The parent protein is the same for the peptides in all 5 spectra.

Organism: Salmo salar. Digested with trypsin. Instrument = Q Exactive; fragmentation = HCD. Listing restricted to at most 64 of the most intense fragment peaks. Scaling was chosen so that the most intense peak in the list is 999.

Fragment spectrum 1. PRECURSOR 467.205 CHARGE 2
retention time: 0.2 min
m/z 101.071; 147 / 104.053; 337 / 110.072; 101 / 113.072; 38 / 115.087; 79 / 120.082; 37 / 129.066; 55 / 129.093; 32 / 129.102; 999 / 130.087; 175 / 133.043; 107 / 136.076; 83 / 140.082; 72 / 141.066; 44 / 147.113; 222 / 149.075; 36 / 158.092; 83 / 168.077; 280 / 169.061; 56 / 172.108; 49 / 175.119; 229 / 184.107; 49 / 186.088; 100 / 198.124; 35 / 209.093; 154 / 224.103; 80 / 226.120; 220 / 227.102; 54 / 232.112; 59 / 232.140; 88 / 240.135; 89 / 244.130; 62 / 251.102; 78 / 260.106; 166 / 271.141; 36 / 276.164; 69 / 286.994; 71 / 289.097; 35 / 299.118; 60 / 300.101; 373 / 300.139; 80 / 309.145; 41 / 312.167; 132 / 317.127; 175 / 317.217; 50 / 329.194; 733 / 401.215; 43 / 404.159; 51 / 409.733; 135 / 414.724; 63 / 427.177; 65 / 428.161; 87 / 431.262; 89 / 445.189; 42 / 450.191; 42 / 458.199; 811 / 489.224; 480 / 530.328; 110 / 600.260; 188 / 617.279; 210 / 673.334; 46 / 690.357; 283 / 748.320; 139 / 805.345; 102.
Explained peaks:
- y1 +R, 175.119
- y2 +G, 232.140
- y3 +P, 329.194
- y4 +C[+57.0215], 489.224
- y5 +Q, 617.279
- y5(2+), 309.145
- y6 +M, 748.320
- y7 +G, 805.345
- b2 +QG, 186.088
- b3 +M, 317.127
- b4 +Q, 445.189
- y3-17, 312.167
- y5-17, 600.260
- b2-18, 168.077
- b2-17, 169.061
- b3-18, 299.118
- b3-17, 300.101
- b4-18, 427.177
- b4-17, 428.161
- a1, 101.071
- a2, 158.092
- parent-18(2+), 458.199
- internal MQ-28, 232.112
- internal MQ, 260.106
- internal QC[+57.0215], 289.097
- M immonium, 104.053
- C(cam) immonium, 133.043
Matches:
1. QGMQC[+57.0215]PGR, probability 99%

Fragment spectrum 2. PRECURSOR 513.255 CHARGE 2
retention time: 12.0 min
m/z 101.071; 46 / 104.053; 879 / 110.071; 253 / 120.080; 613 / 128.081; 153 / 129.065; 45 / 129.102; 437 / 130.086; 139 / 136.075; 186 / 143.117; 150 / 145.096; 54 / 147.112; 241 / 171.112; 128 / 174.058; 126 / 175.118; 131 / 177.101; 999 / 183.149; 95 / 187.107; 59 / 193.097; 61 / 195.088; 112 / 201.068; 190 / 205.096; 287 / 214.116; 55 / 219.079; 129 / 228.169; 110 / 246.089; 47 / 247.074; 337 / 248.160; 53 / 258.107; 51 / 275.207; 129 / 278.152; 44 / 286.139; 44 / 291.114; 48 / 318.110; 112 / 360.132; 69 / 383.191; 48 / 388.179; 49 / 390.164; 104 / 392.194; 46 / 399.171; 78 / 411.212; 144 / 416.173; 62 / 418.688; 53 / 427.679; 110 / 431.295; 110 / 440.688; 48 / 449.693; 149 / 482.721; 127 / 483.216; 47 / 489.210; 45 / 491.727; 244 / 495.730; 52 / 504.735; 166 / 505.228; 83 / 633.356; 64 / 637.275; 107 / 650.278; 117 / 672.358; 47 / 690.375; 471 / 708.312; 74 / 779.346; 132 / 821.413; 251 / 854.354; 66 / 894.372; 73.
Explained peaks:
- y1 +K, 147.112
- y2 +K, 275.207
- y4 +GV, 431.295
- y6 +SD, 633.356
- y7 +G, 690.375
- y8 +M, 821.413
- y8(2+), 411.212
- b2 +GF, 205.096
- y1-18, 129.102
- y1-17, 130.086
- y7-18, 672.358
- a2, 177.101
- internal VK, 228.169
- M immonium, 104.053
- F immonium, 120.080
Matches:
1. GFMGSDGVKK, probability 90%
Likely also present: MDAAMNNMK (2+), giving b2 247.074, y2 278.152, b3 318.110, y3 392.194, y5 637.275, y6 708.312, y7 779.346, y8 894.372

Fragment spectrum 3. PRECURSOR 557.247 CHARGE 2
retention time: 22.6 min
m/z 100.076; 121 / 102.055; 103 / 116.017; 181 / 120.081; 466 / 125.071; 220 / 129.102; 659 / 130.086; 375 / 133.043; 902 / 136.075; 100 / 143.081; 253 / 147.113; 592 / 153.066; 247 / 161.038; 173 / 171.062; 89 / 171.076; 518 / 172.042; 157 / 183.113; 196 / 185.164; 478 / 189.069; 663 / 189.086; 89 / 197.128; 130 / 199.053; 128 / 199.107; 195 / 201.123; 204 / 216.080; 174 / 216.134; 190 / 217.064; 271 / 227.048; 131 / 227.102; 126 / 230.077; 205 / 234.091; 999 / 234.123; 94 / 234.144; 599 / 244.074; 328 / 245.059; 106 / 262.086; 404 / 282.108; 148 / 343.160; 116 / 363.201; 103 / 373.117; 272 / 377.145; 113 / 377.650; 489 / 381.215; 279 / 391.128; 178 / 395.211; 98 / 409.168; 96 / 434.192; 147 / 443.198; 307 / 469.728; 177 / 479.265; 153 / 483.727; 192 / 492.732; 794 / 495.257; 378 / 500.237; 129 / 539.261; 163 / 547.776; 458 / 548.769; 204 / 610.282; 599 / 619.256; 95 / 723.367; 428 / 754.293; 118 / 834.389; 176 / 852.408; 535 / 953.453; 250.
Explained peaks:
- y1 +K, 147.113
- y2 +S, 234.144
- y3 +F, 381.215
- y4 +N, 495.257
- y5 +D, 610.282
- y6 +L, 723.367
- y7 +E, 852.408
- y8 +T, 953.453
- b2 +C[+57.0215]T, 262.086
- b3 +E, 391.128
- y1-18, 129.102
- y1-17, 130.086
- y2-18, 216.134
- y3-18, 363.201
- b2-18, 244.074
- b3-18, 373.117
- a1, 133.043
- a2, 234.091
- internal DN, 230.077
- internal LDN, 343.160
- internal DNF, 377.145
- E immonium, 102.055
- F immonium, 120.081
Matches:
1. C[+57.0215]TELDNFSK, probability 99%

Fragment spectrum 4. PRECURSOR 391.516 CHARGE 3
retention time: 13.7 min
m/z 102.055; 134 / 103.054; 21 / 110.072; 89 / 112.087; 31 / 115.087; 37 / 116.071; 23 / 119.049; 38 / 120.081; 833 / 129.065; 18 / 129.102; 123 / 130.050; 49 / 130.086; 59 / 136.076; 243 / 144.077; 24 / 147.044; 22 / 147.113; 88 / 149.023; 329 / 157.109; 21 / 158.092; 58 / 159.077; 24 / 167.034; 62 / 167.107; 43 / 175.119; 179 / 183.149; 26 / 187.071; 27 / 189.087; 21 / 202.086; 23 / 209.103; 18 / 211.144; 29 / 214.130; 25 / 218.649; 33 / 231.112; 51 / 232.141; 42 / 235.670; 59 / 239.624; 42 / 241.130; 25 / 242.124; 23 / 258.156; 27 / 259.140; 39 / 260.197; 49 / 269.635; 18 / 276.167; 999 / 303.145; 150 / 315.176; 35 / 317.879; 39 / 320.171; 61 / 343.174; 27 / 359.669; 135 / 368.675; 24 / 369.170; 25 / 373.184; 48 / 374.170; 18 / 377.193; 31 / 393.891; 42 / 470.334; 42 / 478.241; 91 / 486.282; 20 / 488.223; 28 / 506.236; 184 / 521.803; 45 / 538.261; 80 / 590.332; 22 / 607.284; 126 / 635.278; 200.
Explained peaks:
- y1 +R, 175.119
- y2 +T, 276.167
- y4 +FD, 538.261
- y4(2+), 269.635
- b2 +YR, 320.171
- b3 +G, 377.193
- b4 +E, 506.236
- b5 +E, 635.278
- y1-18, 157.109
- y1-17, 158.092
- y2-18, 258.156
- y2-17, 259.140
- y3-18, 373.184
- y3-17, 374.170
- b2-17, 303.145
- b4-18, 488.223
- a4, 478.241
- a5, 607.284
- internal GE-28, 159.077
- internal GE, 187.071
- internal RG, 214.130
- internal RGE, 343.174
- E immonium, 102.055
- R-17 immonium, 112.087
- F immonium, 120.081
- Y immonium, 136.076
Matches:
1. YRGEEFDTR, probability 99%

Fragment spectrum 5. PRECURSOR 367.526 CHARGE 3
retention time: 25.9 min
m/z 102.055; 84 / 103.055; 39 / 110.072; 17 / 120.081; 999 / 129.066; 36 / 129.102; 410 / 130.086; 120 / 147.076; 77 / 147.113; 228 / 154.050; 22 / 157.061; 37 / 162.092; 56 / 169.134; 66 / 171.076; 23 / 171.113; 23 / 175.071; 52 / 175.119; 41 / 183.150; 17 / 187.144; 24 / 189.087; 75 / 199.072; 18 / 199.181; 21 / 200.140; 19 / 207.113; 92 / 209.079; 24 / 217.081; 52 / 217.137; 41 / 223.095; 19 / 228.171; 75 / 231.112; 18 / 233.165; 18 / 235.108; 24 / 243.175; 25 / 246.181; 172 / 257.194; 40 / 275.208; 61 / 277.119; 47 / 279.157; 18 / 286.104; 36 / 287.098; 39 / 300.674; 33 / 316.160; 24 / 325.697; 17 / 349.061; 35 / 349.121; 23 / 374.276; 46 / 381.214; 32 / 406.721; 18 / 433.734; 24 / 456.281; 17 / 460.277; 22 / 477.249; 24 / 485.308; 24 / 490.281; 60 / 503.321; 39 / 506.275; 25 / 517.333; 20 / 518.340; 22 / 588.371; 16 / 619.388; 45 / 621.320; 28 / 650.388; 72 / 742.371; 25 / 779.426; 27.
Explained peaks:
- y1 +K, 147.113
- y2 +K, 275.208
- y3 +V, 374.276
- y4 +E, 503.321
- y5 +F, 650.388
- y5(2+), 325.697
- y6 +E, 779.426
- y7(2+) +S, 433.734
- y8(2+) +S, 477.249
- b2 +FS, 235.108
- y1-18, 129.102
- y1-17, 130.086
- y4-18, 485.308
- y6-18(2+), 381.214
- a2, 207.113
- internal SS-28, 147.076
- internal SS-18, 157.061
- internal SS, 175.071
- internal SE-28, 189.087
- internal SE-18, 199.072
- internal SE, 217.081
- internal VK, 228.171
- internal EF, 277.119
- E immonium, 102.055
- F immonium, 120.081
Matches:
1. FSSEFEVKK, probability 99%

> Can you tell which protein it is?
Venom factor isoform X1 (LOC106592053, A0ABM3DZ83).